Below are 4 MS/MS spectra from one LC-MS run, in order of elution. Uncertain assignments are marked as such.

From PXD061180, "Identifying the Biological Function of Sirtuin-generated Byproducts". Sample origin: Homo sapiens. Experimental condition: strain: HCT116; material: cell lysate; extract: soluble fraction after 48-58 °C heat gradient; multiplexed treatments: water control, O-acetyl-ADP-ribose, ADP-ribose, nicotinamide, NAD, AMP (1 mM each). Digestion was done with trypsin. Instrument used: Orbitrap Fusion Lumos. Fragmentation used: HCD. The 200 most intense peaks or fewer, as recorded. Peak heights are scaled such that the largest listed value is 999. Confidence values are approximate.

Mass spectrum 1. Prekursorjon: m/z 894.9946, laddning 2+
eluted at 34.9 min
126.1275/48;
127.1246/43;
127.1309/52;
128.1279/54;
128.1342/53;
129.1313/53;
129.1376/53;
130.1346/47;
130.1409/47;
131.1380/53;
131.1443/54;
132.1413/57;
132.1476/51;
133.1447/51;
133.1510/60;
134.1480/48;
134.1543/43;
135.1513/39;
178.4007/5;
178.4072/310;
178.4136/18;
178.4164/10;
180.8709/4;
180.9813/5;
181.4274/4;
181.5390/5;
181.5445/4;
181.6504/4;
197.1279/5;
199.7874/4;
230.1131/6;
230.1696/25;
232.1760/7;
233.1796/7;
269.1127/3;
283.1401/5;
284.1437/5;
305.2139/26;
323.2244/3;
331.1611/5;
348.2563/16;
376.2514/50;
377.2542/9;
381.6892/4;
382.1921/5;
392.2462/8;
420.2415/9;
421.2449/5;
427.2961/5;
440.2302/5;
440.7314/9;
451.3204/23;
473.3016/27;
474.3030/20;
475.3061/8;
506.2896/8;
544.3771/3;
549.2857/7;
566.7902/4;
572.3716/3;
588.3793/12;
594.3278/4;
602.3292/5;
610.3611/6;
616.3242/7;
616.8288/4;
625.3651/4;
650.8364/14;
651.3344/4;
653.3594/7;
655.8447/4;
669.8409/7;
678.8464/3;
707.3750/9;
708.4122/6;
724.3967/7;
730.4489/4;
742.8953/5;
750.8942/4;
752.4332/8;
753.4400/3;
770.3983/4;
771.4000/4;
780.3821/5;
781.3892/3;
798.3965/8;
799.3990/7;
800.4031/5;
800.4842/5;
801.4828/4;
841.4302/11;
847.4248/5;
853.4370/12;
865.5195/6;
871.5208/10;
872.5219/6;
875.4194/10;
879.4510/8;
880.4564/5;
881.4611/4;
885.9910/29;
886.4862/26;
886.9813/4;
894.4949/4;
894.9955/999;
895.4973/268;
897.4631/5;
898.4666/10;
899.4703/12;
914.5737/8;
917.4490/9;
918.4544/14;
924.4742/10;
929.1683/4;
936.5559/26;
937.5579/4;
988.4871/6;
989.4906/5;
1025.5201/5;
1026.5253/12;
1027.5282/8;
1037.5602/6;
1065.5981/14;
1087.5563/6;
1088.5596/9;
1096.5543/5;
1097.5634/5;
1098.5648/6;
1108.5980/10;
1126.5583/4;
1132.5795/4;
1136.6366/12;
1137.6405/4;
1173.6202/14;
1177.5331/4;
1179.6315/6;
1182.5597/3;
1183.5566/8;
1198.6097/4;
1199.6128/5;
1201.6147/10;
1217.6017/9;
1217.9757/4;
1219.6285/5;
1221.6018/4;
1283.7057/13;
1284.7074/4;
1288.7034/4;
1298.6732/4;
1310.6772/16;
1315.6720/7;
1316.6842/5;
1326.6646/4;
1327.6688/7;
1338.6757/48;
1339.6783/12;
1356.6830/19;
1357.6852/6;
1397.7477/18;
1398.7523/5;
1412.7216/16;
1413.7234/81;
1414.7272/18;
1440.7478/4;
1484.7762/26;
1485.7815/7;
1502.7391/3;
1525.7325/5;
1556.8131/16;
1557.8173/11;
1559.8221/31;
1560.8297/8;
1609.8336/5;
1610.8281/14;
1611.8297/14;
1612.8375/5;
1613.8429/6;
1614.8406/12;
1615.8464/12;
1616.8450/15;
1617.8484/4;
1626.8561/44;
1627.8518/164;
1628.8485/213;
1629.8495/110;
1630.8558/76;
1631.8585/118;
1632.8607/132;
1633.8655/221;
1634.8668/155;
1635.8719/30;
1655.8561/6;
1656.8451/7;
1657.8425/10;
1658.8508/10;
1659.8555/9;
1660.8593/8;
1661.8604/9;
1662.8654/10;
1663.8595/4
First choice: none found

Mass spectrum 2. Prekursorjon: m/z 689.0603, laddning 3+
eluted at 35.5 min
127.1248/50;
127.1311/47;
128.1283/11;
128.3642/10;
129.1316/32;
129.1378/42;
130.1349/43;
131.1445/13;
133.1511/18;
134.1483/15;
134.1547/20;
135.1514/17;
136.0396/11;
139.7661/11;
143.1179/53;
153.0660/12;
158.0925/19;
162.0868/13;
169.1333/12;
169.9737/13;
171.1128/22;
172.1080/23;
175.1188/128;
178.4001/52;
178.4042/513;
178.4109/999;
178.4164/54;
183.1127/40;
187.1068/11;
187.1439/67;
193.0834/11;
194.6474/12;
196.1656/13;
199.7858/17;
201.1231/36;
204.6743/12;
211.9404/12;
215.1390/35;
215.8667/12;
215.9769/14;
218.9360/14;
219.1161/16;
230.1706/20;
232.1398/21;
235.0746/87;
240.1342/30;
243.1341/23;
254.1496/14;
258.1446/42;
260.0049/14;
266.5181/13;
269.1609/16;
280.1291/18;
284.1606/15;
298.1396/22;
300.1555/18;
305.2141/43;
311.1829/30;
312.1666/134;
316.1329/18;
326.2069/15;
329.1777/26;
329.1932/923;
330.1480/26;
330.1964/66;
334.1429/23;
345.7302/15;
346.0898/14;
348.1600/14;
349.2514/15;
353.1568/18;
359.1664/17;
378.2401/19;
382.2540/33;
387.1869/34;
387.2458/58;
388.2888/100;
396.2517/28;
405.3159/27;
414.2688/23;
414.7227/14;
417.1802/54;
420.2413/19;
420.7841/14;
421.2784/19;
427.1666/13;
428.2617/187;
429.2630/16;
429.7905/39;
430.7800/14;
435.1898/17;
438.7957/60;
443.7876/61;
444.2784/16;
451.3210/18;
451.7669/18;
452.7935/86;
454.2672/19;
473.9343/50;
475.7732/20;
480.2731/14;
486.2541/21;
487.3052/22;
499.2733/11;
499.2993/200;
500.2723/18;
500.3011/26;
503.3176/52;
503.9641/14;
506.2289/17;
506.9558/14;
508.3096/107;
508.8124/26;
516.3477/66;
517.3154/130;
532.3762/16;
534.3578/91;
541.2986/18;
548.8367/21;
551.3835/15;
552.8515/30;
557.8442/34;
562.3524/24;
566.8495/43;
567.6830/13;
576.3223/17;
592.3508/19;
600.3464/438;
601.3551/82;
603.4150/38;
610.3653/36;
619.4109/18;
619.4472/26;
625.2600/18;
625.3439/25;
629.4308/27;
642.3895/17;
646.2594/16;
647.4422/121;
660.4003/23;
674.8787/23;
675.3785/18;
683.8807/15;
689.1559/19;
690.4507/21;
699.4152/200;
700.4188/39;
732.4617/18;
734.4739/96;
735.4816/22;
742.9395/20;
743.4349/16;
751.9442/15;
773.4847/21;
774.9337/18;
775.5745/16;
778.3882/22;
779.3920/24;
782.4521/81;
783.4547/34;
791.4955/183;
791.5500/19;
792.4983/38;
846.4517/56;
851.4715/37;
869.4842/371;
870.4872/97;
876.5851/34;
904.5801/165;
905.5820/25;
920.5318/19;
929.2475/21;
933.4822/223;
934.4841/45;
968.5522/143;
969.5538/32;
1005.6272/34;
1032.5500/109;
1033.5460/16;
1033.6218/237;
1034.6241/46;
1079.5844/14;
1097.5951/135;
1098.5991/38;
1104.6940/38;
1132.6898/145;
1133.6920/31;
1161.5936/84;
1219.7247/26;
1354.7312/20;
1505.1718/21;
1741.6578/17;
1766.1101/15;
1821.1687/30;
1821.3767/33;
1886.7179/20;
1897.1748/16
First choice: K[TMTpro]TLSGLEVSM[Oxidation]VTAVPGR, probability 98%
Share of listed intensity explained: 67%
Taxon: Homo sapiens
Annotation: y3 (329.1932), y6 (600.3464), y9-CH4SO (869.4842), b7 (1033.6218), y9 (933.4822), y7 (699.4152), y5 (499.2993), y4 (428.2617), b5 (791.4955), b6 (904.5801), b8 (1132.6898), y10-CH4SO (968.5522), y11-CH4SO (1097.5951), y3-NH3 (312.1666), b7++ (517.3154), y1 (175.1188), b3 (647.4422), y10 (1032.5500), b7-H2O++ (508.3096), y9-CH4SO isotope (870.4872), b4 (734.4739), b2 (534.3578), internal SM[Oxidation] (235.0746), b6++ (452.7935), y11 (1161.5936), y6 isotope (601.3551), y8-CH4SO (782.4521), internal TL-CO (187.1439), b2-H2O (516.3477), y3 isotope (330.1964), b6-H2O++ (443.7876), b5-H2O++ (387.2458), y8 (846.4517), internal GL-CO (143.1179), reporter ion (127.1248), reporter ion (127.1311), b7 isotope (1034.6241), y9 isotope (934.4841), intact tag (305.2141), reporter ion (130.1349), b8++ (566.8495), reporter ion (129.1378), internal LSG (258.1446), internal LS-H2O (183.1127), y7 isotope (700.4188), y11-CH4SO isotope (1098.5991), a8 (1104.6940), b5 isotope (792.4983), b9++ (610.3653), internal LS (201.1231), internal TL (215.1390), internal SGLE (387.1869), b8-H2O++ (557.8442), a6 (876.5851), a7 (1005.6272), y8-CH4SO isotope (783.4547), reporter ion (129.1316), y10-CH4SO isotope (969.5538), b8 isotope (1133.6920), internal LSG-H2O (240.1342), y3-H2O (311.1829), b5++ (396.2517), b3-H2O (629.4308), a1 (405.3159), internal M[Oxidation]VT-H2O (330.1480), a3 (619.4472), b9 (1219.7247), b7-H2O++ isotope (508.8124), y5 isotope (500.3011), b6 isotope (905.5820), internal LE (243.1341), b10-H2O++ (674.8787), internal VSM[Oxidation] (334.1429), b4 isotope (735.4816), internal GL (171.1128), y2 (232.1398), b5-H2O (773.4847), y14-CH4SO (1354.7312), reporter ion (134.1547), y1-NH3 (158.0925), internal GLE (300.1555), internal VSM[Oxidation]-H2O (316.1329), b10-H2O++ isotope (675.3785), reporter ion (133.1511), b12-H2O++ (774.9337), internal SM[Oxidation]VT (435.1898), reporter ion (135.1514), b6-NH3++ (444.2784), y4 isotope (429.2630), y10 isotope (1033.5460), b10++ (683.8807), reporter ion (134.1483), internal M[Oxidation]VT (348.1600), internal VPG (254.1496), y8-H2O++ (414.7227), reporter ion (131.1445), reporter ion (128.1283), internal VS (187.1068)

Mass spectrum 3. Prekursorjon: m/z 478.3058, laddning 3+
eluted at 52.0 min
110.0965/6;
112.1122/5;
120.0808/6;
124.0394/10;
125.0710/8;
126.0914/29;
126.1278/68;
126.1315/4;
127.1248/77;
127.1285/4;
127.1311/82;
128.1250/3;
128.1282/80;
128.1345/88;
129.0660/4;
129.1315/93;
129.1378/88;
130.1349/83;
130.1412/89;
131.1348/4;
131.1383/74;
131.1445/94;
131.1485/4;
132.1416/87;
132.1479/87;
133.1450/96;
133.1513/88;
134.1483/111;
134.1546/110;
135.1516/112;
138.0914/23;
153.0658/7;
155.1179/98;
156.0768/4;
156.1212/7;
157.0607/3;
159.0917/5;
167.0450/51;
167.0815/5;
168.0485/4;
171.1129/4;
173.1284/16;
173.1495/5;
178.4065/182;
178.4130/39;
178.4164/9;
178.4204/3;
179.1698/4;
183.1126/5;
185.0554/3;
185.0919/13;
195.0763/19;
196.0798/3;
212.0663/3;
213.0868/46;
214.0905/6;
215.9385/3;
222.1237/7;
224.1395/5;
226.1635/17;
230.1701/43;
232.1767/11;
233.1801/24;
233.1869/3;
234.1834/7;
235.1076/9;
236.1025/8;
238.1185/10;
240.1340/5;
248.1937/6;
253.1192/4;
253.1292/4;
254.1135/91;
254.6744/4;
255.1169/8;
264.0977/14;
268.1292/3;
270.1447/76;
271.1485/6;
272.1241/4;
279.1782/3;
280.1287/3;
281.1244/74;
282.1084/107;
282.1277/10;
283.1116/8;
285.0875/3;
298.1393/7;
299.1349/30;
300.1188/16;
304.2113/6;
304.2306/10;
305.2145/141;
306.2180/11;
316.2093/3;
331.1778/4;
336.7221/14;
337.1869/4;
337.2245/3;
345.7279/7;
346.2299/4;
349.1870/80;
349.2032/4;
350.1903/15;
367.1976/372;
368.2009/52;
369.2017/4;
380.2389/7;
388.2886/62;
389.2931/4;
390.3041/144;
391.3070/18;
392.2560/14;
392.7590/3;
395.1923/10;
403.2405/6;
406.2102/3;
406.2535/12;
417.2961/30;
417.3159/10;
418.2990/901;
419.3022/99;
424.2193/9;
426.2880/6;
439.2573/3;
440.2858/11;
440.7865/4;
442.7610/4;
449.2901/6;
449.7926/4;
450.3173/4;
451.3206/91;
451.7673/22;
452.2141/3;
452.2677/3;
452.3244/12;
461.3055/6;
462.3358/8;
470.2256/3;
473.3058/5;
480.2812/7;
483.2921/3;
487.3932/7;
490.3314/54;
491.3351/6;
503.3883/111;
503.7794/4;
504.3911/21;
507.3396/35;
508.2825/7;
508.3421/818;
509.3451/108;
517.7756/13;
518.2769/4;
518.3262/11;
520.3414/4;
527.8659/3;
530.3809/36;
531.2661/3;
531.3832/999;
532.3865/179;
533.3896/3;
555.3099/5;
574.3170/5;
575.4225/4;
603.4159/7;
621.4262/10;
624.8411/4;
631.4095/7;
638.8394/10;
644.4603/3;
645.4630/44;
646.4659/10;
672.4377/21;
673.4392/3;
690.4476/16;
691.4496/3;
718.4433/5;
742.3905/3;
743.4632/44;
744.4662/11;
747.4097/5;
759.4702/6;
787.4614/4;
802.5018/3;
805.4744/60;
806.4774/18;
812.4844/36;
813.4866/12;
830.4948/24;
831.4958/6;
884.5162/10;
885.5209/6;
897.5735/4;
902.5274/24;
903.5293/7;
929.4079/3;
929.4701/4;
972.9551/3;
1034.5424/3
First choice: [TMTpro]-LIPDS[Dehydrated]IGK[TMTpro], probability 70%
Annotation: b2 (531.3832), b1 (418.2990), y2 (508.3421), b2 isotope (532.3865), a1 (390.3041), intact tag (305.2145), reporter ion (135.1516), a2 (503.3883), reporter ion (134.1483), reporter ion (134.1546), y2 isotope (509.3451), internal PDS[Dehydrated] (282.1084), b1 isotope (419.3022), internal S[Dehydrated]I-CO (155.1179), reporter ion (133.1450), reporter ion (131.1445), reporter ion (129.1315), y1 (451.3206), reporter ion (130.1412), reporter ion (128.1345), reporter ion (133.1513), reporter ion (129.1378), reporter ion (132.1479), reporter ion (132.1416), reporter ion (130.1349), reporter ion (127.1311), reporter ion (128.1282), reporter ion (127.1248), reporter ion (131.1383), reporter ion (126.1278), y5 (805.4744), y2-H2O (490.3314), internal DS[Dehydrated]-H2O (167.0450), internal PD (213.0868), b4 (743.4632), b5 (812.4844), y6 (902.5274), y6++ (451.7673), a2 isotope (504.3911), y4-H2O (672.4377), a1 isotope (391.3070), y5 isotope (806.4774), y1++ (226.1635), y4 (690.4476), internal PDS[Dehydrated]-H2O (264.0977), y4-H2O++ (336.7221), internal PD-CO (185.0919), b5 isotope (813.4866), intact tag isotope (306.2180), b4 isotope (744.4662), internal IPDS[Dehydrated] (395.1923), y3 (621.4262), y6-H2O (884.5162), internal PDS[Dehydrated] isotope (283.1116), y6 isotope (903.5293), internal S[Dehydrated]IG-H2O (222.1237), internal S[Dehydrated]I-CO isotope (156.1212), y4++ (345.7279), internal DS[Dehydrated]I (298.1393), y3-H2O (603.4159), y2-H2O isotope (491.3351), y6-H2O isotope (885.5209), internal PD isotope (214.0905), y5++ (403.2405), internal S[Dehydrated]I (183.1126), internal S[Dehydrated]IG (240.1340), reporter ion (131.1348), y6-H2O++ (442.7610), reporter ion (131.1485), y5-H2O (787.4614), reporter ion (127.1285), internal DS[Dehydrated]-H2O isotope (168.0485), reporter ion (126.1315), y4++ isotope (346.2299), internal IG (171.1129), y2++ (254.6744), y4 isotope (691.4496), internal DS[Dehydrated]-CO (157.0607), internal DS[Dehydrated]I-H2O (280.1287), reporter ion (128.1250), internal PDS[Dehydrated]IG (452.2141), b2 2nd isotope (533.3896), y4-H2O isotope (673.4392), y4-H2O++ isotope (337.2245), y6++ isotope (452.2677), internal DS[Dehydrated] (185.0554)

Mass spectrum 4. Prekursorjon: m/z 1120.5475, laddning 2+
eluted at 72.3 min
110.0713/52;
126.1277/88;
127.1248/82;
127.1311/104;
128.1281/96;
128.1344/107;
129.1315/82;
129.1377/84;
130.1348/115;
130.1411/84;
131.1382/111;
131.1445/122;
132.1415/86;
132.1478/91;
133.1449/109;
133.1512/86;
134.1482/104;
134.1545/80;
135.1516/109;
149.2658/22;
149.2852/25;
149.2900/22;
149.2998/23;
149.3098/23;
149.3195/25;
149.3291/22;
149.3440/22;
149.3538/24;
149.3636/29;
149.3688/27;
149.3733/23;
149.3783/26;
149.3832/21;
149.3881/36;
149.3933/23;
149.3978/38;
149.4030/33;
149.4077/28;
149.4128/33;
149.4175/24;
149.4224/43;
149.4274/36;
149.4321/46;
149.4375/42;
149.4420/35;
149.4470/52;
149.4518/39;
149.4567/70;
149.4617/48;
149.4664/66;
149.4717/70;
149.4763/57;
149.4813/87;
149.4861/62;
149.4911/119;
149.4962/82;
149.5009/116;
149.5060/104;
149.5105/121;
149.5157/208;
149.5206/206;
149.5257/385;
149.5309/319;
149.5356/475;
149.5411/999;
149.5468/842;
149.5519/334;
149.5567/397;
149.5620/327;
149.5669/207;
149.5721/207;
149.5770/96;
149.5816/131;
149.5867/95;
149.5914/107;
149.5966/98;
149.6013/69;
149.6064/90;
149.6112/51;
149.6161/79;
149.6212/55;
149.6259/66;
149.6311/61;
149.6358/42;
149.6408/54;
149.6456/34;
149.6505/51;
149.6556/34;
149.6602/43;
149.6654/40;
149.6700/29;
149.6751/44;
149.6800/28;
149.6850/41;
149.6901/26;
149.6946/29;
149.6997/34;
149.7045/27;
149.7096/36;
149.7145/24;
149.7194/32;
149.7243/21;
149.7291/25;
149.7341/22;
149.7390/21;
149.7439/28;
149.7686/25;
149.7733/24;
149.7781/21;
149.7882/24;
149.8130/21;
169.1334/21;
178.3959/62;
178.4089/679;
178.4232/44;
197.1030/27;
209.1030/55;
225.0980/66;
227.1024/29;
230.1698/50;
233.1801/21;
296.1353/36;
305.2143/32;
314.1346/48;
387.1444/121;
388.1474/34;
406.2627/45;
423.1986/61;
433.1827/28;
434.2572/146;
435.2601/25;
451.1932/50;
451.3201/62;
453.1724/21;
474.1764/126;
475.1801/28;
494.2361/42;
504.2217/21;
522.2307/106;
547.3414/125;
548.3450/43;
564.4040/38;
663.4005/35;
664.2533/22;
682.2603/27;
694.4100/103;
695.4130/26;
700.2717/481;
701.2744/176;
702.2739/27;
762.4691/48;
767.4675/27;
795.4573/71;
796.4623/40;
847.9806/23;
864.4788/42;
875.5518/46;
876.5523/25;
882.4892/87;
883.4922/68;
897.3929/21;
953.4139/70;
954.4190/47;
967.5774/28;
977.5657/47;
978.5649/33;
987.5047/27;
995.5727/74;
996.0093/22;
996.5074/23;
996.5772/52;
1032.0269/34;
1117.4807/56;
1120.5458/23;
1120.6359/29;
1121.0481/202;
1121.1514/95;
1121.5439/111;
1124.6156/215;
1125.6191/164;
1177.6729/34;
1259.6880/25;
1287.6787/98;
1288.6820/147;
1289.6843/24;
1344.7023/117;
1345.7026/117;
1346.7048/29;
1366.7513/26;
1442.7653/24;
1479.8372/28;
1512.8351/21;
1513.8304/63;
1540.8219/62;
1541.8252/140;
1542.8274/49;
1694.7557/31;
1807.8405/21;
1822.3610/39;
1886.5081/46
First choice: [TMTpro]-EIFTSLEYGPVPESHAC[Carbamidomethyl], probability 99%
Share of listed intensity explained: 31%
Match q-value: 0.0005
Taxon: Homo sapiens
Annotation: y6 (700.2717), b7 (1124.6156), y6 isotope (701.2744), b7 isotope (1125.6191), b8 isotope (1288.6820), b1 (434.2572), y4 (474.1764), b2 (547.3414), reporter ion (131.1445), y3 (387.1444), b9 isotope (1345.7026), b9 (1344.7023), reporter ion (130.1348), reporter ion (131.1382), reporter ion (133.1449), reporter ion (135.1516), reporter ion (128.1344), reporter ion (134.1482), reporter ion (127.1311), b3 (694.4100), b8 (1287.6787), reporter ion (128.1281), reporter ion (132.1478), reporter ion (126.1277), b5 (882.4892), reporter ion (132.1415), reporter ion (133.1512), reporter ion (130.1411), reporter ion (129.1377), reporter ion (129.1315), reporter ion (127.1248), reporter ion (134.1545), b6 (995.5727), b4 (795.4573), y9 (953.4139), b5 isotope (883.4922), b11 (1540.8219), b6 isotope (996.5772), immonium H (110.0713), b6-H2O (977.5657), y9 isotope (954.4190), a1 (406.2627), b2 isotope (548.3450), b5-H2O (864.4788), b4 isotope (796.4623), y3 isotope (388.1474), b6-H2O isotope (978.5649), intact tag (305.2143), b9 2nd isotope (1346.7048), y4 isotope (475.1801), a6 (967.5774), y6-H2O (682.2603), a4 (767.4675), y6 2nd isotope (702.2739), b3 isotope (695.4130), a8 (1259.6880), b1 isotope (435.2601), b8 2nd isotope (1289.6843), parent++ (1120.5458), b15++ isotope (996.5074), b15++ (996.0093), a11 (1512.8351)